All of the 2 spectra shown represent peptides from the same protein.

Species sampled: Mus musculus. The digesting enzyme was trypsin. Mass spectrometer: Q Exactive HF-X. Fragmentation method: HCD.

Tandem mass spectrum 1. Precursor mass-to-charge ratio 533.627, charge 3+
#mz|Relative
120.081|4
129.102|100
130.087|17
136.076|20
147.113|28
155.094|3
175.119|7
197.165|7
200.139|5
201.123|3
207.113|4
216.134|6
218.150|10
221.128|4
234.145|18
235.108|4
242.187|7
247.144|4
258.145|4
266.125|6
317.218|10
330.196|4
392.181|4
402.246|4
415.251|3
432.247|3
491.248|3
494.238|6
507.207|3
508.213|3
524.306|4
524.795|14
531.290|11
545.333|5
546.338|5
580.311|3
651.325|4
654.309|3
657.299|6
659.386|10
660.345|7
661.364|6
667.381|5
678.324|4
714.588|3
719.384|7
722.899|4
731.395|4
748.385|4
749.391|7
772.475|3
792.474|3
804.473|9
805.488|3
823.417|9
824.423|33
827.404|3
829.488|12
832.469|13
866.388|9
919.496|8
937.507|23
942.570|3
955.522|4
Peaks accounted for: [(175.119, "y1 +R"), (402.246, "y3 +NI"), (531.290, "y4 +E"), (659.386, "y5 +K"), (330.196, "y5^2"), (772.475, "y6 +L"), (829.488, "y7 +G"), (415.251, "y7^2"), (942.570, "y8 +L"), (667.381, "y11^2 +VEY"), (266.125, "b2 +HQ"), (494.238, "b4 +VE"), (657.299, "b5 +Y"), (827.404, "b7 +LG"), (722.899, "y12-NH3^2"), (392.181, "int. VEY"), (136.076, "immonium Y")]
Top hit: HQVEYLGLKENIR 99%
Probably co-isolated: KLYDIDVAK (2+), giving y1 147.113, y2 218.150, b2 242.187, y3 317.218, y4 432.247, y5 545.333, b6 748.385, y7 823.417

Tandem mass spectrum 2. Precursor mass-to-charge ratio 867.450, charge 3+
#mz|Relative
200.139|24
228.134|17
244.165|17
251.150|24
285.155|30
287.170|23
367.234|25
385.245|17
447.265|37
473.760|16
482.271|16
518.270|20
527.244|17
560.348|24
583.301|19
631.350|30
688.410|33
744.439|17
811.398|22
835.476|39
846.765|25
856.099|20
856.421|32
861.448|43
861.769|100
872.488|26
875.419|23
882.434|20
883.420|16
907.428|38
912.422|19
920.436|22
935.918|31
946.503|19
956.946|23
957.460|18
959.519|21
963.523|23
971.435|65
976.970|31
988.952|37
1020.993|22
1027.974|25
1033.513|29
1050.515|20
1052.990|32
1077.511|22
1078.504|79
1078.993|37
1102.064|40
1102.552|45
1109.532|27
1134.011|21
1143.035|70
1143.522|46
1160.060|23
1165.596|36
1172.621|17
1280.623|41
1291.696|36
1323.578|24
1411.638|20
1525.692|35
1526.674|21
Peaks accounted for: [(447.265, "y4"), (560.348, "y5 +L"), (688.410, "y6 +Q"), (835.476, "y7 +F"), (963.523, "y8 +Q"), (482.271, "y8^2"), (1165.596, "y10 +SD"), (583.301, "y10^2"), (1280.623, "y11 +D"), (1411.638, "y12 +M"), (1525.692, "y13 +N"), (856.421, "y15^2 +SV"), (920.436, "y16^2 +Q"), (976.970, "y17^2 +L"), (1033.513, "y18^2 +L"), (1102.064, "y19^2 +H"), (285.155, "b3 +QGV"), (883.420, "b16^2"), (956.946, "b17^2 +F"), (1020.993, "b18^2 +Q"), (946.503, "y8-NH3"), (473.760, "y8-NH3^2"), (518.270, "b5-NH3"), (631.350, "b6-NH3"), (744.439, "b7-NH3"), (872.488, "b8-NH3"), (959.519, "b9-NH3"), (1172.621, "b11-NH3"), (861.448, "p-H2O^3"), (861.769, "p-NH3^3"), (251.150, "int. LH")]
Top hit: QGVLHLLQSVNMDSDQFQLGRSK 99%

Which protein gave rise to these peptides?
Unconventional myosin-Ie (Myo1e, E9Q634).

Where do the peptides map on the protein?
HQVEYLGLKENIR (605-617), QGVLHLLQSVNMDSDQFQLGRSK (653-675).

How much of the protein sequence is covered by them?
The sequence coverage is 36 of 1107 residues, equal to 3%.